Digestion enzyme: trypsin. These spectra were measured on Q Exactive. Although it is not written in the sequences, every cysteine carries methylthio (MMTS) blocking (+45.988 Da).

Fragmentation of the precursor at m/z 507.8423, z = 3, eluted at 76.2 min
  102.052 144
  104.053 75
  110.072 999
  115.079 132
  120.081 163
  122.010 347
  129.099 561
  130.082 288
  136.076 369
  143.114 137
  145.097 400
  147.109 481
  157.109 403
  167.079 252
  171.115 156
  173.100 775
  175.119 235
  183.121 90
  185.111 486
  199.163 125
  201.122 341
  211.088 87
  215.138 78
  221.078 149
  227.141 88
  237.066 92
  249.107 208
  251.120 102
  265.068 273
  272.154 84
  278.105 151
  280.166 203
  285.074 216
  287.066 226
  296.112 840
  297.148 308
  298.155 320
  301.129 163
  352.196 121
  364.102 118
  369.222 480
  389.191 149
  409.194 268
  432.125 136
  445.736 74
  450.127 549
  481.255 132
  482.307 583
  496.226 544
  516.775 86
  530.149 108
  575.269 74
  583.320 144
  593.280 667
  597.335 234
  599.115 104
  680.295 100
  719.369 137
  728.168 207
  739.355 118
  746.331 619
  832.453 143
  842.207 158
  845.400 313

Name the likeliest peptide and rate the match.
CYHCENSPSLCK - 99%

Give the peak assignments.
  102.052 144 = unassigned
  104.053 75 = unassigned
  110.072 999 = imm(H)
  115.079 132 = unassigned
  120.081 163 = unassigned
  122.010 347 = a1
  129.099 561 = unassigned
  130.082 288 = unassigned
  136.076 369 = imm(Y)
  143.114 137 = unassigned
  145.097 400 = unassigned
  147.109 481 = unassigned
  157.109 403 = unassigned
  167.079 252 = unassigned
  171.115 156 = unassigned
  173.100 775 = unassigned
  175.119 235 = unassigned
  183.121 90 = unassigned
  185.111 486 = unassigned
  199.163 125 = unassigned
  201.122 341 = unassigned
  211.088 87 = unassigned
  215.138 78 = unassigned
  221.078 149 = unassigned
  227.141 88 = unassigned
  237.066 92 = unassigned
  249.107 208 = unassigned
  251.120 102 = unassigned
  265.068 273 = unassigned
  272.154 84 = unassigned
  278.105 151 = unassigned
  280.166 203 = unassigned
  285.074 216 = a2
  287.066 226 = unassigned
  296.112 840 = y2
  297.148 308 = unassigned
  298.155 320 = unassigned
  301.129 163 = unassigned
  352.196 121 = unassigned
  364.102 118 = unassigned
  369.222 480 = unassigned
  389.191 149 = unassigned
  409.194 268 = y3
  432.125 136 = unassigned
  445.736 74 = unassigned
  450.127 549 = b3
  481.255 132 = unassigned
  482.307 583 = unassigned
  496.226 544 = y4
  516.775 86 = unassigned
  530.149 108 = HCEN internal
  575.269 74 = y5-H2O
  583.320 144 = unassigned
  593.280 667 = y5
  597.335 234 = unassigned
  599.115 104 = unassigned
  680.295 100 = unassigned
  719.369 137 = unassigned
  728.168 207 = b5
  739.355 118 = unassigned
  746.331 619 = unassigned
  832.453 143 = unassigned
  842.207 158 = b6
  845.400 313 = unassigned

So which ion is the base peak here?
m/z 110.072, ion imm(H), the immonium ion of histidine.

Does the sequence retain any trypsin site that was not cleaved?
No site was missed.

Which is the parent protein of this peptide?
MAC-inhibitory protein (CD59, A0A3Q2U5B7), residues 27 to 38.

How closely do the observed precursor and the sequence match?
Calculation gives m/z 507.8422, hence an error of +0.1 ppm.